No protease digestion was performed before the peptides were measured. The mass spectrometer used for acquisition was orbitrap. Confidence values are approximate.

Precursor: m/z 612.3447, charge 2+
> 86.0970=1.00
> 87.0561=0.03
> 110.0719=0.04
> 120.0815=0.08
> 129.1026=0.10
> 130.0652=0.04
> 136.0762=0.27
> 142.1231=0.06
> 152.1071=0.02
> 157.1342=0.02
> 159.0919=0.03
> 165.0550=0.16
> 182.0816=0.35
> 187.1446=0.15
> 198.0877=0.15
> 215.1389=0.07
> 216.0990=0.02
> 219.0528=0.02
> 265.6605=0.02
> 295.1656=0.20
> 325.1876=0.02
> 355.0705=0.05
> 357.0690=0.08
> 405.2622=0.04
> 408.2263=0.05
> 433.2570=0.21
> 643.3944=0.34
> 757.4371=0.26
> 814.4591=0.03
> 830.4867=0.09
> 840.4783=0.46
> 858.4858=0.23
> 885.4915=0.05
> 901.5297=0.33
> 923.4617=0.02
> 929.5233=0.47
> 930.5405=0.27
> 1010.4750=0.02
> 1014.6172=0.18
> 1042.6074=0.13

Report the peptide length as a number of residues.
Residue count: 10.

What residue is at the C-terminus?
Tyrosine (Y).

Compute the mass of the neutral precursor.
In daltons, 1222.675, from (m/z − 1.00728) × 2.

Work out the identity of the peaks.
182.0816	y1 +Y
295.1656	y2 +L
433.2570	b3 +RYL
643.3944	b5 +PL
757.4371	b6 +N
858.4858	b7 +T
929.5233	b8 +A
1042.6074	b9 +L
840.4783	b7-H2O
405.2622	a3
830.4867	a7
901.5297	a8
1014.6172	a9
198.0877	int(NT-H2O)
216.0990	int(NT)
325.1876	int(PLN)
86.0970	imm(L/I)
87.0561	imm(N)
136.0762	imm(Y)

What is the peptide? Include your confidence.
RYLPLNTALY
Assignment confidence: 99%
Also possible: none close

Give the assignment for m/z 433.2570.
m/z: 433.2570 | Ion: b3 | Description: the first 3 residues (RYL), charge 1+

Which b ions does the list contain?
b3, b5, b6, b7, b8 and b9.